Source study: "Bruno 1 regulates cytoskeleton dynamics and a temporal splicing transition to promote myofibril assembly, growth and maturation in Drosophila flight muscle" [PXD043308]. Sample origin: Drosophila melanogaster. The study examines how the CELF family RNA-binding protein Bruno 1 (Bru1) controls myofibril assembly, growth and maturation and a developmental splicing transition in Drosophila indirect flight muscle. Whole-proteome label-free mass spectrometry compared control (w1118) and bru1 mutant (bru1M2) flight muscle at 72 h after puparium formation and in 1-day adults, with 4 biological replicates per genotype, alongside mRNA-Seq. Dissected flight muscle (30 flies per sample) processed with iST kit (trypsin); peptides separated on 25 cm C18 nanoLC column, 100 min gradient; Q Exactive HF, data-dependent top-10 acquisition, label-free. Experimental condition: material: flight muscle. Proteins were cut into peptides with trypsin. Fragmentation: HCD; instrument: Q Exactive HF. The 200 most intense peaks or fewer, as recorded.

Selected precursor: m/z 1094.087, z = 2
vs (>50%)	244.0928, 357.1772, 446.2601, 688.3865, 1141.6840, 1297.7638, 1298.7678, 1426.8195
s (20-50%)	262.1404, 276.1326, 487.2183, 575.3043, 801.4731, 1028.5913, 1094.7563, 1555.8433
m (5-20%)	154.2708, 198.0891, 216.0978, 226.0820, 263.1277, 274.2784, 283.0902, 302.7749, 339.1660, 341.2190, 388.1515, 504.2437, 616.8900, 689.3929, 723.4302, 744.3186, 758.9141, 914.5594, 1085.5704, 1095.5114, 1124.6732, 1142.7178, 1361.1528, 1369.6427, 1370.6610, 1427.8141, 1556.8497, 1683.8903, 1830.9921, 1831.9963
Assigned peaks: y2 262.14, y4 446.26, y5 575.30, y6 688.39, y7 801.47, y8 914.56, y9 1028.59, y10 1141.68, y12 1297.76, y13 1426.82, y14 1555.84, y16 1830.99, b2 244.09, b3 357.18, b4 504.24, y10-17 1124.67, b2-18 226.08, b3-18 339.17, b4-17 487.22, b6-17 744.32, b12-17 1369.64, a2 216.10, prec-17^2 1085.57, internal-FQ 276.13, internal-LNL 341.22, y6 iso1 689.39, y12 iso1 1298.77, y13 iso1 1427.81, y14 iso1 1556.85, y16 iso1 1832.00
Leading candidate: QDLFQEEGVLNLILEAIDK (0.99)
Elemental formula: C98H159N23O33 | Calculated mass: 2186.1471 Da | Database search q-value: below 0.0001 | Source protein: Ryanodine receptor (RyR, Q24498) | Protein positions: 474-492 | Protein's organism: Drosophila melanogaster | Measured neutral mass: 2186.159 Da | Stretches of unproven order: Q1-D2, G8-V9, A16-I17, D18-K19